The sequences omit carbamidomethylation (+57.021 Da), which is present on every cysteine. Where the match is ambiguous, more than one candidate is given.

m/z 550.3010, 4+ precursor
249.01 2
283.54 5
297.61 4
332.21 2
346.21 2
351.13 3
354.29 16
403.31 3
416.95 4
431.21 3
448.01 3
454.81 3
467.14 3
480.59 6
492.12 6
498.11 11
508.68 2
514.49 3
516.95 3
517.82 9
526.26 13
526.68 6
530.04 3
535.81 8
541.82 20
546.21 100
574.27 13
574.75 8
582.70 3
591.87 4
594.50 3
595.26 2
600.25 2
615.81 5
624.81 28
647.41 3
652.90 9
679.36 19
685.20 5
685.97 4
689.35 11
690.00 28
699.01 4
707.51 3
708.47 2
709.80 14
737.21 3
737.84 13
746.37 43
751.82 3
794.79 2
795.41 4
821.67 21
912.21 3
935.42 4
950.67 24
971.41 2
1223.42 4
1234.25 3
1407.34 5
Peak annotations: parent-H2O++++ (546.21); y13++ (746.37); y11++ (624.81); b9 (950.67); b8 (821.67); b7++ (354.29); y19+++ (709.80); y10++ (574.27); b10++ (526.26); y13-NH3++ or y13-H2O++ (737.84); y12++ or b7-H2O (689.35); y13+++ (498.11); y14+++ (535.81); b11++ (591.87); b7 (707.51); b6 (594.50); y5 (600.25)
Assignment: AGLRPVLNETMEEGTPDKLK (prob. 99%)
PTMs: none
Formula: C94H160N26O32S
Monoisotopic mass: 2197.1413 Da
Mass error: +15.3 ppm
Matched intensity: 59%
Bonds covered: 8 of 19
Protein's organism: Desulfonema magnum
Neutral mass: 2197.175 Da

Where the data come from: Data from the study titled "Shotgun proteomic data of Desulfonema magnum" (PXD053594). Taxonomy: Desulfonema magnum str. Montpellier. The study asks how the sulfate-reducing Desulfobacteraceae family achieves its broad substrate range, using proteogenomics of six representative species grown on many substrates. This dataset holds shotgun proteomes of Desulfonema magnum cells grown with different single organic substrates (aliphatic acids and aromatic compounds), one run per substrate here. Cell pellets lysed in urea/thiourea buffer, reduced, alkylated, in-solution trypsin digest (1 µg); nanoLC trap-column with 25 cm C18 column, 240 min gradient; captive spray ESI, amaZon speed ETD ion trap, positive mode, top-20 MS/MS. Recorded for this sample: material: cells; medium: benzoate; extract: whole-cell lysate, in-solution tryptic digest (shotgun). Proteins were subjected to digestion with trypsin. Analysis was carried out on Bruker Daltonics amaZon series. Fragment masses are of low resolution, good to about 0.5 m/z.